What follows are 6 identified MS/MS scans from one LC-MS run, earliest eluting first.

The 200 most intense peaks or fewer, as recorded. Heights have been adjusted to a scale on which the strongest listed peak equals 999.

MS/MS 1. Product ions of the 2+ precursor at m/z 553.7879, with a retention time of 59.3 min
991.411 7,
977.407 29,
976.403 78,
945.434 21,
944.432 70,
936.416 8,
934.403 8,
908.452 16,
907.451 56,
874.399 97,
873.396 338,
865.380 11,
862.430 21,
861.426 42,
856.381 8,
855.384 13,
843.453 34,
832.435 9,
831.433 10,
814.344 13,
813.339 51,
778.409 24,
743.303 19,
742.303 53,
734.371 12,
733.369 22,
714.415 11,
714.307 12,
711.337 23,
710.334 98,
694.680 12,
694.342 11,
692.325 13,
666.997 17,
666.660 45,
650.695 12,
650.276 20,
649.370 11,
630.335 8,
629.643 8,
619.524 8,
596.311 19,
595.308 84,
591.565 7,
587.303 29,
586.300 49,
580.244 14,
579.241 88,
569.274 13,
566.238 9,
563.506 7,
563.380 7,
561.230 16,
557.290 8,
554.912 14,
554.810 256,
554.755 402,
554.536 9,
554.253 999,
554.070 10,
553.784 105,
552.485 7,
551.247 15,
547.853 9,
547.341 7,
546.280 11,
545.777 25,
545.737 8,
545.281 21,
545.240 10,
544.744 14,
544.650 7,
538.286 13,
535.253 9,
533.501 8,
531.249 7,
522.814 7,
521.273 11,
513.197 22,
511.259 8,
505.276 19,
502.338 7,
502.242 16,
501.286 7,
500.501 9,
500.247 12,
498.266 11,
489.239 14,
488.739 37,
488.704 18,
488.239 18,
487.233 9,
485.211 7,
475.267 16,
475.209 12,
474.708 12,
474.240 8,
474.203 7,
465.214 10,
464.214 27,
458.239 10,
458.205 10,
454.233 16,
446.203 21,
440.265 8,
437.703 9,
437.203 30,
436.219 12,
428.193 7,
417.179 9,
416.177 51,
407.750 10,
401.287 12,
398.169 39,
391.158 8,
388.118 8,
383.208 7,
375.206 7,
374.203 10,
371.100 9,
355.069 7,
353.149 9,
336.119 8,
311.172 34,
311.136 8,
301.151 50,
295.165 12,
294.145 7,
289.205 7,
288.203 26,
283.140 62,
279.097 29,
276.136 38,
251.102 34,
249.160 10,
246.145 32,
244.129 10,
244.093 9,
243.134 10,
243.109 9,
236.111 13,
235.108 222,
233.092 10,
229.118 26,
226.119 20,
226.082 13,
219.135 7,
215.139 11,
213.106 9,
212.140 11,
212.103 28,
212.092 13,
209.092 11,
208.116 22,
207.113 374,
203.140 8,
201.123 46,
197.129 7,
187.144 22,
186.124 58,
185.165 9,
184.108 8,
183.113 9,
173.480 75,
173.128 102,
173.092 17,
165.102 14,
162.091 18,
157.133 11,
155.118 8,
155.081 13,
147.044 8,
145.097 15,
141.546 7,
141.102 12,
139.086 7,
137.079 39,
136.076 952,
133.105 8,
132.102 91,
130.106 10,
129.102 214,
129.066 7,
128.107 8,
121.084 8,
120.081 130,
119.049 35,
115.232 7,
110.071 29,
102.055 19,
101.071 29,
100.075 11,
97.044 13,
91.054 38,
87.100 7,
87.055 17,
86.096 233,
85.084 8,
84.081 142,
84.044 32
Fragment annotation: {"132.102": "y1", "246.145": "y2", "374.203": "y3", "521.273": "y4", "831.433": "y7", "276.136": "b2", "487.233": "b4", "586.300": "b5", "733.369": "b6", "861.426": "b7", "488.239": "b8(2+)", "229.118": "y2-NH3", "212.140": "b2-CH4SO", "569.274": "b5-NH3", "553.784": "prec(2+)", "84.044": "Q-NH3 immonium", "84.081": "K-NH3 immonium", "86.096": "L/I immonium", "87.055": "N immonium", "101.071": "Q immonium", "120.081": "F immonium", "85.084": "K-NH3 immonium+i", "87.100": "L/I immonium+i", "121.084": "F immonium+i", "133.105": "y1+i", "587.303": "b5+i", "734.371": "b6+i", "832.435": "y7+i", "862.430": "b7+i"}
Putative peptide: KM[Oxidation]PNVFQNL
Probability: 90%
Theoretical neutral mass: 1105.5590 Da
Neutral mass: 1105.561 Da
Likely interfering peptide: YAYDGKDYI, 2+, precursor 554.25. Ions: b2 235.108, y2 295.165, b3 398.169, b4 513.197, y4 538.286, y5 595.308, y6 710.334, b7 813.339, y7 873.396, y8 944.432, b8 976.403

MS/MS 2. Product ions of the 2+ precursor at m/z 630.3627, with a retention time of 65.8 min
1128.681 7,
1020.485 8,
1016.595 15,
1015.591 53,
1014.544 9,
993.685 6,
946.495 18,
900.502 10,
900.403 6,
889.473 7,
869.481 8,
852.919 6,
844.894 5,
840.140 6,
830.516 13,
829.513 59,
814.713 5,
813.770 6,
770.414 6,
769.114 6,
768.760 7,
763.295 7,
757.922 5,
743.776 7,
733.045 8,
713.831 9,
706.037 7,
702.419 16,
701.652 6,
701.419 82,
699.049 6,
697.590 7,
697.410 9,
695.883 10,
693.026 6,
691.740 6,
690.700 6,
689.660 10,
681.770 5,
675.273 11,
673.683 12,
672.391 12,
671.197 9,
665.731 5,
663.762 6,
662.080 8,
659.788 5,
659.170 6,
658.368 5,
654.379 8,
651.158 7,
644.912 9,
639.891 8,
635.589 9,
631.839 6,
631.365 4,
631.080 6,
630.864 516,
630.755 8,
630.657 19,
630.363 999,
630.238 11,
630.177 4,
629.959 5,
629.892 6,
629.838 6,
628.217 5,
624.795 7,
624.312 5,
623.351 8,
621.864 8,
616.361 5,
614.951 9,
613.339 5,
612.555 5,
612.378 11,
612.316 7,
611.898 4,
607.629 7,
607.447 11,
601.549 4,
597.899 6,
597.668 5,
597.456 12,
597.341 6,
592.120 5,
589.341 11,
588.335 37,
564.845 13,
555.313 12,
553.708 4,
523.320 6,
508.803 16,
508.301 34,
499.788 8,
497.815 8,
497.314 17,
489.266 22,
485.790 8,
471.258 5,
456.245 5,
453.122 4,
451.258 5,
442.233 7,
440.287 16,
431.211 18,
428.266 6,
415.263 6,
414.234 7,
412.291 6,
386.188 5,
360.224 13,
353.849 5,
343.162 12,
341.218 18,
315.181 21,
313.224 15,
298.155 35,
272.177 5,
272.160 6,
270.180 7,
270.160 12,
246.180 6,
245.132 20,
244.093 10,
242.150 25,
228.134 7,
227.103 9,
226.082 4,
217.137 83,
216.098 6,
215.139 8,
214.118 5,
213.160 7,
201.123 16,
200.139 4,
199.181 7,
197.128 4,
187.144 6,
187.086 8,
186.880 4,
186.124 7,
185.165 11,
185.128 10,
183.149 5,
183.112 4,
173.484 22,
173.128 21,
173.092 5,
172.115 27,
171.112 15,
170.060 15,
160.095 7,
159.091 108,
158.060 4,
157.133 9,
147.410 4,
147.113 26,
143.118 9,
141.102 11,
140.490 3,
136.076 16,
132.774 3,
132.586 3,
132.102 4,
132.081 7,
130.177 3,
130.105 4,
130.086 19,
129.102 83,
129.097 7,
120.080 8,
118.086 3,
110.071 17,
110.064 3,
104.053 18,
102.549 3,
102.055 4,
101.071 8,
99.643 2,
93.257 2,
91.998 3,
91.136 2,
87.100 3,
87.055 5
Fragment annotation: {"147.113": "y1", "246.180": "y2", "360.224": "y3", "489.266": "y4", "588.335": "y5", "701.419": "y6", "829.513": "y7", "415.263": "y7(2+)", "1015.591": "y8", "508.301": "y8(2+)", "1128.681": "y9", "564.845": "y9(2+)", "245.132": "b2", "431.211": "b3", "672.391": "b5", "900.502": "b7", "1014.544": "b8", "129.102": "y1-H2O", "130.086": "y1-NH3", "471.258": "y4-H2O", "499.788": "y8-NH3(2+)", "654.379": "b5-H2O", "217.137": "a2", "630.363": "prec(2+)", "185.165": "int(LV-CO)", "186.124": "int(NV-CO)", "213.160": "int(LV)", "214.118": "int(NV)", "216.098": "int(EN-CO)", "226.082": "int(EN-H2O)", "244.093": "int(EN)", "315.181": "int(WK)", "343.162": "int(VEN)", "428.266": "int(LWK)", "456.245": "int(LVEN)", "87.055": "N immonium", "102.055": "E immonium", "104.053": "M immonium", "159.091": "W immonium", "130.105": "y1-H2O+i", "160.095": "W immonium+i", "508.803": "y8(2+)+i", "589.341": "y5+i", "630.864": "prec(2+)+i", "631.365": "prec(2+)+2i", "702.419": "y6+i", "830.516": "y7+i", "1016.595": "y8+i"}
Putative peptide: MLWKLVENVK
Probability: 99%
Theoretical neutral mass: 1258.7108 Da
Neutral mass: 1258.711 Da

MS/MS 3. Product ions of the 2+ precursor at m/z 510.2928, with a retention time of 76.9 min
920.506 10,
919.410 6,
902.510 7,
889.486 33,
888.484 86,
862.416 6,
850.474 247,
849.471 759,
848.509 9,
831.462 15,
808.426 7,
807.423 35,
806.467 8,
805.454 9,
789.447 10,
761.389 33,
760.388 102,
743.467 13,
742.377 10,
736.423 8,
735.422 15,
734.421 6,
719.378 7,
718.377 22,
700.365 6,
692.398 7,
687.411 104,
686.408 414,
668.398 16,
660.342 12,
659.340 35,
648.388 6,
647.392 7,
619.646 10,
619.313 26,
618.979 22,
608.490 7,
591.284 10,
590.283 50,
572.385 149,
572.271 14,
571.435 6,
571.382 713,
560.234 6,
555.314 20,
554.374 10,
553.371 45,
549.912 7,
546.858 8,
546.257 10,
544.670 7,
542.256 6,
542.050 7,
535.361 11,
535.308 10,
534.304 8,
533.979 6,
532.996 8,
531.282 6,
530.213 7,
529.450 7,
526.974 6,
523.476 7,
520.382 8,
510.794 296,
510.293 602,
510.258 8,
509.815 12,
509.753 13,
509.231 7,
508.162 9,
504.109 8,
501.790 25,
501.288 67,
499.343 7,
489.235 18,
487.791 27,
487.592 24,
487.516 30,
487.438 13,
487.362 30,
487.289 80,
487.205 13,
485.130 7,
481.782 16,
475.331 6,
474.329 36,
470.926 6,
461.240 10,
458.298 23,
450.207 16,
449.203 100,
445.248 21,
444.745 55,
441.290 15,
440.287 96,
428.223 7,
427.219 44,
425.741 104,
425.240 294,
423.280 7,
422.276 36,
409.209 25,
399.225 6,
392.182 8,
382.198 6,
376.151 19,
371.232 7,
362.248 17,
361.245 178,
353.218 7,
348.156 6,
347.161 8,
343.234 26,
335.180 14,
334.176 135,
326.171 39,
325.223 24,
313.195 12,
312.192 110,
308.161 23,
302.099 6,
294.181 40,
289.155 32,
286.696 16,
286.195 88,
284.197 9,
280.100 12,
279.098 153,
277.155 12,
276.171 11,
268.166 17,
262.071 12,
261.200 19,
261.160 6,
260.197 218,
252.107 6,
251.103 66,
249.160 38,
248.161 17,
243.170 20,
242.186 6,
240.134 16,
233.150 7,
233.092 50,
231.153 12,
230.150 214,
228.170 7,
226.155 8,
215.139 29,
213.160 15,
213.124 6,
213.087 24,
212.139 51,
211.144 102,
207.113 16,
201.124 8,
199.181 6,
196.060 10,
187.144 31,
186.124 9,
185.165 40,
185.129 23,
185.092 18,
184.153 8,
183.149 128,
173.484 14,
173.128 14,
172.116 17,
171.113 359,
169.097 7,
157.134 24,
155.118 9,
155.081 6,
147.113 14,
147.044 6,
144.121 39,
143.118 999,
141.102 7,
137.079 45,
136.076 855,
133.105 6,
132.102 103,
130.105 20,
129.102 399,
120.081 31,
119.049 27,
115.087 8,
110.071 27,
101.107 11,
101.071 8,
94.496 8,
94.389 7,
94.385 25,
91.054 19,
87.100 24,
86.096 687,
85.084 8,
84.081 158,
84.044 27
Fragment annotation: {"132.102": "y1", "260.197": "y2", "361.245": "y3", "474.329": "y4", "571.382": "y5", "286.195": "y5(2+)", "686.408": "y6", "849.471": "y7", "425.240": "y7(2+)", "481.782": "y8(2+)", "171.113": "b2", "334.176": "b3", "449.203": "b4", "546.257": "b5", "659.340": "b6", "760.388": "b7", "888.484": "b8", "444.745": "b8(2+)", "242.186": "y2-H2O", "243.170": "y2-NH3", "343.234": "y3-H2O", "553.371": "y5-H2O", "668.398": "y6-H2O", "831.462": "y7-H2O", "742.377": "b7-H2O", "143.118": "a2", "501.288": "prec-H2O(2+)", "510.293": "prec(2+)", "183.149": "int(PL-CO)", "185.092": "int(DP-CO)", "187.144": "int(LT-CO)", "211.144": "int(PL)", "212.139": "int(TK-H2O)", "213.087": "int(DP)", "215.139": "int(LT)", "230.150": "int(TK)", "249.160": "int(LY-CO)", "251.103": "int(YD-CO)", "277.155": "int(LY)", "279.098": "int(YD)", "294.181": "int(PLT-H2O)", "312.192": "int(PLT)", "326.171": "int(DPL)", "376.151": "int(YDP)", "392.182": "int(LYD)", "427.219": "int(DPLT)", "440.287": "int(PLTK)", "489.235": "int(LYDP)", "84.081": "K-NH3 immonium", "86.096": "L/I immonium", "101.107": "K immonium", "136.076": "Y immonium", "85.084": "K-NH3 immonium+i", "87.100": "L/I immonium+i", "133.105": "y1+i", "137.079": "Y immonium+i", "144.121": "a2+i", "172.116": "b2+i", "184.153": "int(PL-CO)+i", "231.153": "int(TK)+i", "252.107": "int(YD-CO)+i", "261.200": "y2+i", "280.100": "int(YD)+i", "286.696": "y5(2+)+i", "313.195": "int(PLT)+i", "335.180": "b3+i", "362.248": "y3+i", "425.741": "y7(2+)+i", "428.223": "int(DPLT)+i", "441.290": "int(PLTK)+i", "445.248": "b8(2+)+i", "450.207": "b4+i", "475.331": "y4+i", "501.790": "prec-H2O(2+)+i", "510.794": "prec(2+)+i", "554.374": "y5-H2O+i", "572.385": "y5+i", "660.342": "b6+i", "687.411": "y6+i", "761.389": "b7+i", "850.474": "y7+i", "889.486": "b8+i"}
Putative peptide: GLYDPLTKL
Probability: 99%
Theoretical neutral mass: 1018.5699 Da
Neutral mass: 1018.571 Da

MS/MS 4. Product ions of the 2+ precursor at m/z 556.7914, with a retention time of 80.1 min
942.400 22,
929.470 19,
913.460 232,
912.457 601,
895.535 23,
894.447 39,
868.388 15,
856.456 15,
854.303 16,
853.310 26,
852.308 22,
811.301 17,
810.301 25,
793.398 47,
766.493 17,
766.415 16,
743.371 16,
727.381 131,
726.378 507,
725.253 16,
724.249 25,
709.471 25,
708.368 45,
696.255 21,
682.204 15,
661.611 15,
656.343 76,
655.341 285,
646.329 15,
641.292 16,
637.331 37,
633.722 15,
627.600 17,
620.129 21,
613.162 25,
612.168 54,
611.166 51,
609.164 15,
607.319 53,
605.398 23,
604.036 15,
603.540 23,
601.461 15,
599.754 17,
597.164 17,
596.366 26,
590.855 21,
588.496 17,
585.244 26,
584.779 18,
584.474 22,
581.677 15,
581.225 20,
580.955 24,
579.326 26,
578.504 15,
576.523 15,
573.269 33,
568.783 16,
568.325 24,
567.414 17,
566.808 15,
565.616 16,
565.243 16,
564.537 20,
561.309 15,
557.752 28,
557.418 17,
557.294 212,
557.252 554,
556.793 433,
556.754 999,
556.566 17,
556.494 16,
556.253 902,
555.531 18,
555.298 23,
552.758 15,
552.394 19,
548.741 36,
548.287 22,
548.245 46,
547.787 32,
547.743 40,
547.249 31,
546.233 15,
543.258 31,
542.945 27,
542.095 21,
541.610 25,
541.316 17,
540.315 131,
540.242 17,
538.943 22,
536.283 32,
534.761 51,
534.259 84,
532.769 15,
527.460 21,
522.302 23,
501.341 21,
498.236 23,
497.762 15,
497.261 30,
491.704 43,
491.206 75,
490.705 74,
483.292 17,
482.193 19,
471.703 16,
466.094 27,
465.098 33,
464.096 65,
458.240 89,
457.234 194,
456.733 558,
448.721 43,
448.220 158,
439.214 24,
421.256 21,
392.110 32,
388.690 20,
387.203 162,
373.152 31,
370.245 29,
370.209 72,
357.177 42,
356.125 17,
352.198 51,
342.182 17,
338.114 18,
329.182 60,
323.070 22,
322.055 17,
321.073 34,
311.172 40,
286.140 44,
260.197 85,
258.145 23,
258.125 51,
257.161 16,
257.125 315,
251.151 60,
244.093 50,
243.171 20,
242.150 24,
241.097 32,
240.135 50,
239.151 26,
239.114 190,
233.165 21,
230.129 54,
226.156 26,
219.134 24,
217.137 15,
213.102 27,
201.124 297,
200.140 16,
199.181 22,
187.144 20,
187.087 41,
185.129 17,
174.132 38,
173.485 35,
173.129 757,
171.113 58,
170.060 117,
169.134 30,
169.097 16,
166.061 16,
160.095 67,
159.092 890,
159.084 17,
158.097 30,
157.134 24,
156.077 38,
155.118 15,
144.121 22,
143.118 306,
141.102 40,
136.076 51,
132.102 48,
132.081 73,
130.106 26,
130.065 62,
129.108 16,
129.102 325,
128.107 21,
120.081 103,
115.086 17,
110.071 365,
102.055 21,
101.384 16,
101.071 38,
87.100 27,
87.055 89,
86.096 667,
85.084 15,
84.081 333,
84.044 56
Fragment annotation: {"257.125": "y2", "370.209": "y3", "483.292": "y4", "540.315": "y5", "655.341": "y6", "726.378": "y7", "912.457": "y8", "456.733": "y8(2+)", "201.124": "b2", "387.203": "b3", "573.269": "b5", "743.371": "b7", "856.456": "b8", "497.261": "b9(2+)", "102.055": "y1-H2O", "239.114": "y2-H2O", "352.198": "y3-H2O", "522.302": "y5-H2O", "637.331": "y6-H2O", "708.368": "y7-H2O", "894.447": "y8-H2O", "173.129": "a2", "547.787": "prec-H2O(2+)", "556.793": "prec(2+)", "143.118": "int(GL-CO)", "171.113": "int(GL)", "230.129": "int(WA-CO)", "244.093": "int(ADG)", "251.151": "int(IH)", "258.125": "int(WA)", "286.140": "int(DGL)", "357.177": "int(ADGL)", "373.152": "int(WAD)", "421.256": "int(GLIH)", "86.096": "L/I immonium", "110.071": "H immonium", "159.092": "W immonium", "87.100": "L/I immonium+i", "144.121": "int(GL-CO)+i", "160.095": "W immonium+i", "174.132": "a2+i", "457.234": "y8(2+)+i", "497.762": "b9(2+)+i", "541.316": "y5+i", "548.287": "prec-H2O(2+)+i", "557.294": "prec(2+)+i", "656.343": "y6+i", "727.381": "y7+i", "913.460": "y8+i"}
Putative peptide: SLWADGLIHT
Probability: 99%
Theoretical neutral mass: 1111.5662 Da
Neutral mass: 1111.568 Da

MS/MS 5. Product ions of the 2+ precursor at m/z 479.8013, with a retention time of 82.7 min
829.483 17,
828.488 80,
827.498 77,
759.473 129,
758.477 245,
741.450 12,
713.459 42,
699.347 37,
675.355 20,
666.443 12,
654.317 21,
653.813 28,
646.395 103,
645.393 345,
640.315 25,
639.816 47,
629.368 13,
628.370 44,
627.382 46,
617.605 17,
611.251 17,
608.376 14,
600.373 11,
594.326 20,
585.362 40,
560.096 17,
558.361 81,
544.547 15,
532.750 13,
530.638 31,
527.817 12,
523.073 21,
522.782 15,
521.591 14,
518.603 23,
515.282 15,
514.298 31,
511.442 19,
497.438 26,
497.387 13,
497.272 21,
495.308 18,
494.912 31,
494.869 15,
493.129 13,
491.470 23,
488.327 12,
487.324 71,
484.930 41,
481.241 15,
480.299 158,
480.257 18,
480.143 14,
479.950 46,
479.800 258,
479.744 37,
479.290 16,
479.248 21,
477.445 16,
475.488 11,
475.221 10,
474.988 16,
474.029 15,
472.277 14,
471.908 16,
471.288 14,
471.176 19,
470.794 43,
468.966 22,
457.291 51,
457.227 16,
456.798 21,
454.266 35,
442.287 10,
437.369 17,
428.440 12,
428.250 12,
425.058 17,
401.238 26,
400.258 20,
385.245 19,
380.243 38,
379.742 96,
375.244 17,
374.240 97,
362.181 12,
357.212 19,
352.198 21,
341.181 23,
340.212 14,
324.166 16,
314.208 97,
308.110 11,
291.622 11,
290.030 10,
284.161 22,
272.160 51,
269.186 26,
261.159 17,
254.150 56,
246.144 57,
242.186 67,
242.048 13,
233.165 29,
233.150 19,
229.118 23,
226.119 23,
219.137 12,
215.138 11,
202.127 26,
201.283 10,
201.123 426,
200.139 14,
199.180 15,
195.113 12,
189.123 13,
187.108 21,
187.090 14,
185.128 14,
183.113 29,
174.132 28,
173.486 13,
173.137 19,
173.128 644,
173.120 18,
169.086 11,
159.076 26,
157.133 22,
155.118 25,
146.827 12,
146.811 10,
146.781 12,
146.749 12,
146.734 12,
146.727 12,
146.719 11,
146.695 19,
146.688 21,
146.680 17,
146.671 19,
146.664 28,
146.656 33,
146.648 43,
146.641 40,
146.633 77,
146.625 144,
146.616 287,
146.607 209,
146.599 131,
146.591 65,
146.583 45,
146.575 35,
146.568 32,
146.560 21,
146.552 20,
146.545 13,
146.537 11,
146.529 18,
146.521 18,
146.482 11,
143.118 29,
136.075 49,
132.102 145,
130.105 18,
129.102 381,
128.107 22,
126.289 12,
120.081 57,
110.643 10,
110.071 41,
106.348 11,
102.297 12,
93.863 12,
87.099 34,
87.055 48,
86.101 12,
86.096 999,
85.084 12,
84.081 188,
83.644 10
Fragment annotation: {"132.102": "y1", "246.144": "y2", "374.240": "y3", "487.324": "y4", "558.361": "y5", "645.393": "y6", "758.477": "y7", "379.742": "y7(2+)", "201.123": "b2", "314.208": "b3", "401.238": "b4", "472.277": "b5", "585.362": "b6", "713.459": "b7", "827.498": "b8", "229.118": "y2-NH3", "357.212": "y3-NH3", "627.382": "y6-H2O", "628.370": "y6-NH3", "741.450": "y7-NH3", "183.113": "b2-H2O", "454.266": "b5-H2O", "173.128": "a2", "470.794": "prec-H2O(2+)", "471.288": "prec-NH3(2+)", "479.800": "prec(2+)", "157.133": "int(AL-CO)", "159.076": "int(SA)", "185.128": "int(AL)", "242.186": "int(LK)", "254.150": "int(ISA-H2O)", "272.160": "int(ISA)", "385.245": "int(LISA)", "400.258": "int(SALK)", "84.081": "K-NH3 immonium", "86.096": "L/I immonium", "87.055": "N immonium", "85.084": "K-NH3 immonium+i", "87.099": "L/I immonium+i", "174.132": "a2+i", "202.127": "b2+i", "375.244": "y3+i", "380.243": "y7(2+)+i", "488.327": "y4+i", "629.368": "y6-NH3+i", "646.395": "y6+i"}
Putative peptide: SLISALKNL
Probability: 99%
Theoretical neutral mass: 957.5859 Da
Neutral mass: 957.588 Da

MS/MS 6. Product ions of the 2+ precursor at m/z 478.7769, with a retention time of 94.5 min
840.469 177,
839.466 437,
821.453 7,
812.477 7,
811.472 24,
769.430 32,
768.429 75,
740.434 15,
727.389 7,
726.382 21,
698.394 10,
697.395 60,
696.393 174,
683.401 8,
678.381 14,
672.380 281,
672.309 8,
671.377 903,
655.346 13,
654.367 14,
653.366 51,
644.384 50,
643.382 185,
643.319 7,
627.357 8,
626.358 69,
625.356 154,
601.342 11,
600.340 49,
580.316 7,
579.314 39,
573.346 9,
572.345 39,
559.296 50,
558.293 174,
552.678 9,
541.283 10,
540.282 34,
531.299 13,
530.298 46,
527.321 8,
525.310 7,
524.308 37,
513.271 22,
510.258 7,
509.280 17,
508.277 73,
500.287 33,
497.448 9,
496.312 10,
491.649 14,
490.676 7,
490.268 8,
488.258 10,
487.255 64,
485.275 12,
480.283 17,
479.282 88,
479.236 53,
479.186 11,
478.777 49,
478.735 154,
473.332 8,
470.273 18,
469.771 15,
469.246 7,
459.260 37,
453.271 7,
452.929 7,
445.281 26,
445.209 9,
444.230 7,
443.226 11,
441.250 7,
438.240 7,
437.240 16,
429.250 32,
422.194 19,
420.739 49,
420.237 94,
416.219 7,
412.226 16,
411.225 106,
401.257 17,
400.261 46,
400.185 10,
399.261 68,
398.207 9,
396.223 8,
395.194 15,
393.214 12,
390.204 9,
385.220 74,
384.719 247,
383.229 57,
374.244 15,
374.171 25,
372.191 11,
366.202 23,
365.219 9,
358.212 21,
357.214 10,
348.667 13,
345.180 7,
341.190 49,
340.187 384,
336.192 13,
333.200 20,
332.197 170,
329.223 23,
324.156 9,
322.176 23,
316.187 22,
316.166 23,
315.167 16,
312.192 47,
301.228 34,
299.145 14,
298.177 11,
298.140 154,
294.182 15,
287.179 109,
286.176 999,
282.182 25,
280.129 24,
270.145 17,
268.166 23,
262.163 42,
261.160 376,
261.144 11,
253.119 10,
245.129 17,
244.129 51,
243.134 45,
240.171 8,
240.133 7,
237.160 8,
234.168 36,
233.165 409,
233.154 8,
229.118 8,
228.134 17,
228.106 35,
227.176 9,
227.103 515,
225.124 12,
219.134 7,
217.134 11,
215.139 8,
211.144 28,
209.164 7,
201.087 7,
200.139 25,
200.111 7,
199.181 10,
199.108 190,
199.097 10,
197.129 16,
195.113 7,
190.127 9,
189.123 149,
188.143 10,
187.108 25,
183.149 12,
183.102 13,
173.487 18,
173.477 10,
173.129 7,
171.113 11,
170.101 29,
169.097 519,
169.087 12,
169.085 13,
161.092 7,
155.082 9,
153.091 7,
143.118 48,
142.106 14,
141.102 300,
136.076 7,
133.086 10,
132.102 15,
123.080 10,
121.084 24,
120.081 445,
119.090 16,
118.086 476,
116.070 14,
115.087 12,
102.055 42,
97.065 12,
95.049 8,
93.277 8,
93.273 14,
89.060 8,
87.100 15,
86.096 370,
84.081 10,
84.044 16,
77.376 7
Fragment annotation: {"118.086": "y1", "189.123": "y2", "286.176": "y3", "399.261": "y4", "625.356": "y6", "696.393": "y7", "261.160": "b2", "332.197": "b3", "429.250": "b4", "558.293": "b5", "671.377": "b6", "768.429": "b7", "839.466": "b8", "171.113": "y2-H2O", "268.166": "y3-H2O", "678.381": "y7-H2O", "540.282": "b5-H2O", "653.366": "b6-H2O", "821.453": "b8-H2O", "233.165": "a2", "401.257": "a4", "530.298": "a5", "643.382": "a6", "740.434": "a7", "811.472": "a8", "469.771": "prec-H2O(2+)", "478.777": "prec(2+)", "141.102": "int(AP-CO)", "169.097": "int(AP)", "183.149": "int(LP-CO)", "199.108": "int(PE-CO)", "211.144": "int(LP)", "215.139": "int(EL-CO)", "225.124": "int(EL-H2O)", "227.103": "int(PE)", "243.134": "int(EL)", "280.129": "int(APE-H2O)", "282.182": "int(LAP)", "298.140": "int(APE)", "322.176": "int(PEL-H2O)", "340.187": "int(PEL)", "411.225": "int(LAPE)", "437.240": "int(PELP)", "508.277": "int(PELPA)", "84.044": "E-H2O immonium", "86.096": "L/I immonium", "102.055": "E immonium", "120.081": "F immonium", "87.100": "L/I immonium+i", "119.090": "y1+i", "121.084": "F immonium+i", "142.106": "int(AP-CO)+i", "170.101": "int(AP)+i", "190.127": "y2+i", "200.111": "int(PE-CO)+i", "228.106": "int(PE)+i", "234.168": "a2+i", "262.163": "b2+i", "287.179": "y3+i", "299.145": "int(APE)+i", "333.200": "b3+i", "341.190": "int(PEL)+i", "412.226": "int(LAPE)+i", "438.240": "int(PELP)+i", "509.280": "int(PELPA)+i", "531.299": "a5+i", "541.283": "b5-H2O+i", "559.296": "b5+i", "626.358": "y6+i", "627.357": "y6+2i", "644.384": "a6+i", "654.367": "b6-H2O+i", "672.380": "b6+i", "697.395": "y7+i", "698.394": "y7+2i", "769.430": "b7+i", "812.477": "a8+i", "840.469": "b8+i"}
Putative peptide: FLAPELPAV
Probability: 99%
Theoretical neutral mass: 955.5379 Da
Neutral mass: 955.539 Da

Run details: The biological source of the sample is Homo sapiens. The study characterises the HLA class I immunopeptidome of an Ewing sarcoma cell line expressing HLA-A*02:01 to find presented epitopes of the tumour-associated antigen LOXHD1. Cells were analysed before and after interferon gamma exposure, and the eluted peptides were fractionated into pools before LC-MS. Experimental condition: run type: fraction series; strain: SK-N-MC expressing HLA-A*02:01; material: cells; health: Ewing sarcoma; treatment: interferon gamma; dose: 100 IU/mL; time: 24 h; extract: HLA class I peptides (bb7.2 immunoprecipitation); fraction: 7. Digestion: none; peptides measured without protease treatment. Instrument: Orbitrap Fusion; fragmentation: HCD.